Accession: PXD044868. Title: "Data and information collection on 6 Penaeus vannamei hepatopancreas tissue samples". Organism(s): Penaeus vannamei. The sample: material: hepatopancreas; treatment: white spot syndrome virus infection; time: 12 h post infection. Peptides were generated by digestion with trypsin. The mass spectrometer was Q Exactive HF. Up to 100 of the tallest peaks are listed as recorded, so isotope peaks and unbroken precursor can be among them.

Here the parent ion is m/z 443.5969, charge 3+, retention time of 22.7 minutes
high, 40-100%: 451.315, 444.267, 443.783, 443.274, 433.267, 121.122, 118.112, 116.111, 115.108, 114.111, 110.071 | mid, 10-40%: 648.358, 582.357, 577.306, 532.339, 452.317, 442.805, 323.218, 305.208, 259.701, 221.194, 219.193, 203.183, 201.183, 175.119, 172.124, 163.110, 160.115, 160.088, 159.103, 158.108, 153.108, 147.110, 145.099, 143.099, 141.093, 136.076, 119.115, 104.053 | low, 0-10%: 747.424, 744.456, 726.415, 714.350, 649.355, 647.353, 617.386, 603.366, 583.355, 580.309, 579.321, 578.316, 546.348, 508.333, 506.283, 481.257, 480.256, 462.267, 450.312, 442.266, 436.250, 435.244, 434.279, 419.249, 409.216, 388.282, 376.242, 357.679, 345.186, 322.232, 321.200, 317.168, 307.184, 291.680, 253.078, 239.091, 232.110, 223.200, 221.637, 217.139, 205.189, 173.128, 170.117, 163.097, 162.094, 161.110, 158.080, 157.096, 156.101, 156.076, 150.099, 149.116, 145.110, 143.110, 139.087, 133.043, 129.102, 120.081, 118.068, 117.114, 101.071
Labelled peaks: 451.315 = y1 +K[iTRAQ8plex]; 582.357 = y2 +M; 291.680 = y2 2+; 726.415 = y4 +GS; 433.267 = b1 +[iTRAQ8plex]-Q; 532.339 = b2 +V; 603.366 = b3 +A; 747.424 = b5 +GS; 101.071 = immonium Q; 104.053 = immonium M; 305.208 = tag ion; 114.111 = reporter; 115.108 = reporter; 116.111 = reporter; 117.114 = reporter; 118.112 = reporter; 119.115 = reporter; 121.122 = reporter; 452.317 = y1 iso1; 583.355 = y2 iso1
Hits:
- [iTRAQ8plex]-QVAGSMK[iTRAQ8plex] (confidence 98%)
Precursor mass error: -4.1 ppm
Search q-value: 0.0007
Residues the ladder does not order: G4-S5